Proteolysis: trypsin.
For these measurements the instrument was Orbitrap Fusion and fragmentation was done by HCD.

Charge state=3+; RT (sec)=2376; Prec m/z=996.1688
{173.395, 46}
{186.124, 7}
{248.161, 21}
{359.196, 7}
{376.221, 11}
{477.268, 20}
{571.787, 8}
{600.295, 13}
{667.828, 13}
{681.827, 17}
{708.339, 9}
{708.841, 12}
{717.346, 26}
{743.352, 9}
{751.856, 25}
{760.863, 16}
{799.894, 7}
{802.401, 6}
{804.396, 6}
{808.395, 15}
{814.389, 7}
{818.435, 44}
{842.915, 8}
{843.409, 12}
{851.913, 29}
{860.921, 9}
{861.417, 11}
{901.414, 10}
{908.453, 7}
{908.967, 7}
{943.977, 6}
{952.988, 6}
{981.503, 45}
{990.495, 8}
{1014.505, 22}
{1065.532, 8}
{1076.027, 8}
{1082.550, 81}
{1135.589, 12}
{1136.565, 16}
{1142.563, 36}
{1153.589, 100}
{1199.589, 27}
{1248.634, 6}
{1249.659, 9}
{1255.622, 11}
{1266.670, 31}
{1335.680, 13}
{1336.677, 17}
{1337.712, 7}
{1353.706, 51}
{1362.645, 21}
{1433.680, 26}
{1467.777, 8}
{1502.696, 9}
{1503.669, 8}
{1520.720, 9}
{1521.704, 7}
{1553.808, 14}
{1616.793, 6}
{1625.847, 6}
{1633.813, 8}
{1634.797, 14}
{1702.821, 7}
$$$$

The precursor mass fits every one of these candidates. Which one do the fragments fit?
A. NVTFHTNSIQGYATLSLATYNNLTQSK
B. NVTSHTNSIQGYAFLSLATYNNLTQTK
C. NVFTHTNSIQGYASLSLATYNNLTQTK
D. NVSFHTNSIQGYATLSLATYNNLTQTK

NVFTHTNSIQGYASLSLATYNNLTQTK, candidate C. b and y ions matched: 13 for A, 16 for B, 27 for C and 15 for D.

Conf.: near certain
Fragment annotation:
186.124: a2
248.161: y2
359.196: y3-NH3
376.221: y3
477.268: y4
571.787: b10(2+)
600.295: b11(2+)
681.827: b12(2+)
708.339: b13-H2O(2+)
708.841: b13-NH3(2+)
717.346: b13(2+)
751.856: b14-H2O(2+)
760.863: b14(2+)
808.395: b15-H2O(2+)
814.389: b7
818.435: y7
851.913: b16-H2O(2+)
860.921: b16(2+)
861.417: b16(2+) 13C
901.414: b8
908.453: b17-H2O(2+)
943.977: b18-H2O(2+)
952.988: b18(2+)
981.503: y8
990.495: p-NH3(3+)
1014.505: b9
1065.532: y9-NH3
1076.027: b20-H2O(2+)
1082.550: y9
1135.589: y10-H2O
1136.565: y10-NH3
1142.563: b10
1153.589: y10
1199.589: b11
1249.659: y11-NH3
1255.622: b23(2+)
1266.670: y11
1336.677: y12-NH3
1353.706: y12
1362.645: b12
1433.680: b13
1502.696: b14-H2O
1520.720: b14
1553.808: y14
1633.813: b15
1702.821: b16-H2O